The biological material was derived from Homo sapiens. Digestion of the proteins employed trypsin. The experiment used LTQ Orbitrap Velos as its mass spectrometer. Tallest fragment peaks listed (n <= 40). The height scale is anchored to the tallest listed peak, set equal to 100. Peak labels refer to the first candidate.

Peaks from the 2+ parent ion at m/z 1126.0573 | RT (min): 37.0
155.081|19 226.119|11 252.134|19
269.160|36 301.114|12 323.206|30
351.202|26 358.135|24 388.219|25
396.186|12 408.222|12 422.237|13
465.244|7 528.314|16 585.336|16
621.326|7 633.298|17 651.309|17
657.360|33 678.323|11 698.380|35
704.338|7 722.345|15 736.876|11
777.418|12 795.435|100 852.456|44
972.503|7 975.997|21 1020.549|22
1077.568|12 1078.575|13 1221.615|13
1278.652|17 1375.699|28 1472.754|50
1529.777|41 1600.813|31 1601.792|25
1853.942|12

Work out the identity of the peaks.
mz,ion
528.314,y5
585.336,y6 +G
698.380,y7 +P[Oxidation]
795.435,y8 +P
852.456,y9 +G
1020.549,y11 +PA
1077.568,y12 +G
1221.615,y14 +GS
1278.652,y15 +G
1375.699,y16 +P
1472.754,y17 +P
736.876,y17(2+)
1529.777,y18 +G
1600.813,y19 +A
1853.942,y22 +PGV
975.997,y23(2+) +P
301.114,b4
651.309,b8
722.345,b9 +A
633.298,b8-H2O
704.338,b9-H2O
155.081,int. GP
226.119,int. PQ
252.134,int. GPP
351.202,int. PPGV
396.186,int. P[Oxidation]GPQ
422.237,int. PPGVA
1078.575,y12 13C

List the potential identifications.
GEGGPPGVAGPPGGSGPAGPP[Oxidation]GPQGVK
How sure: 90%
Also possible: -

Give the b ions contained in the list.
b4, b8 and b9.